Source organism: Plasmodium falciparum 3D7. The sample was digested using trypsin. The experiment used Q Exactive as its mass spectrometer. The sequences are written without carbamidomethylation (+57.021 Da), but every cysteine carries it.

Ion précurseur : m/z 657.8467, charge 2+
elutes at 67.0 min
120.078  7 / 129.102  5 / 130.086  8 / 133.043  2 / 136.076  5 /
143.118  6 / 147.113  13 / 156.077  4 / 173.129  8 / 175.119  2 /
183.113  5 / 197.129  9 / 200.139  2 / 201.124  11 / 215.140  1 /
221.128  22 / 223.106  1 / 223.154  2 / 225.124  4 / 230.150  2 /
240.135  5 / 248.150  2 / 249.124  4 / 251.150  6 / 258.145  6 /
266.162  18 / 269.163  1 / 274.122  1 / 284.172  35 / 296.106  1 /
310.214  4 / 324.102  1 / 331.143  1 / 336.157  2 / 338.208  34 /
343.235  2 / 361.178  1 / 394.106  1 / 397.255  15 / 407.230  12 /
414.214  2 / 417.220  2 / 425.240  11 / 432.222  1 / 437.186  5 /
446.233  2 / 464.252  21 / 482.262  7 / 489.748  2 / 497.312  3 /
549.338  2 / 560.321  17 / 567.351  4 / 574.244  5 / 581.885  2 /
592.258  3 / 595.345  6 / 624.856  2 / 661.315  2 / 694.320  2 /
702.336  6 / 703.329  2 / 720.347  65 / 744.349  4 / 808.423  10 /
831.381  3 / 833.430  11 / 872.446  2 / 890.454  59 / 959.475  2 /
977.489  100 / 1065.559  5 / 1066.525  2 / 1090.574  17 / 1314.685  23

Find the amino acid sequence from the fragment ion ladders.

The 2+ precursor at m/z 657.8467 corresponds to a neutral mass of 1313.679 Da.

Beginning at water plus a proton (19.018), read the y ions from the C-terminus:
y1 147.113: +128.095 = K
y2 284.172: +137.059 = H
y3 397.255: +113.083 = L/I
y4 560.321: +163.066 = Y
y5 720.347: +160.026 = C(+57.02)
y6 833.430: +113.083 = L/I
y7 890.454: +57.024 = G
y8 977.489: +87.035 = S
y9 1090.574: +113.085 = L/I
Spacing between the final y ion and MH+: 224.11 = an unassigned stretch

b ladder as read from the N-terminus, with a proton (1.007) as the base:
b(n) 225.124: +224.117 = an unassigned stretch
b(n) 338.208: +113.084 = L/I
b(n) 425.240: +87.032 = S
b(n) 482.262: +57.022 = G
b(n) 595.345: +113.083 = L/I

Sequence with mass gaps: (224.117 Da)LSGLCYLHK. Read L as L or I.

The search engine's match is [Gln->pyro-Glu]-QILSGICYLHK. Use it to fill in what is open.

The gap of 224.117 is [Gln->pyro-Glu]-QI, calculated 224.116.
Total: 1313.680 Da calculated, 1313.679 Da from the precursor.

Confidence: near certain, 99%
Peak labels: 977.489 y8, 720.347 y5, 890.454 y7, 284.172 y2, 338.208 b3, 1314.685 precursor, 464.252 b5-H2O, 266.162 y2-H2O, 1090.574 y9, 560.321 y4, 397.255 y3, 147.113 y1, 407.230 b4-H2O, 425.240 b4, 833.430 y6, 201.124 LS internal, 197.129 a2, 173.129 LS-CO internal, 130.086 y1-NH3, 482.262 b5, 595.345 b6, 251.150 LH internal, 258.145 LSG internal, 240.135 LSG-H2O internal, 574.244 CYLH internal, 136.076 immonium Y, 437.186 ICY internal, 183.113 LS-H2O internal, 129.102 y1-H2O, 310.214 a3, 225.124 b2, 567.351 a6, 133.043 immonium C(cam), 703.329 y5-NH3, 417.220 y6++, 959.475 y8-H2O, 414.214 YLH internal, 223.154 LH-CO internal, 296.106 CY-CO internal, 331.143 GIC internal, 324.102 CY internal, 274.122 IC internal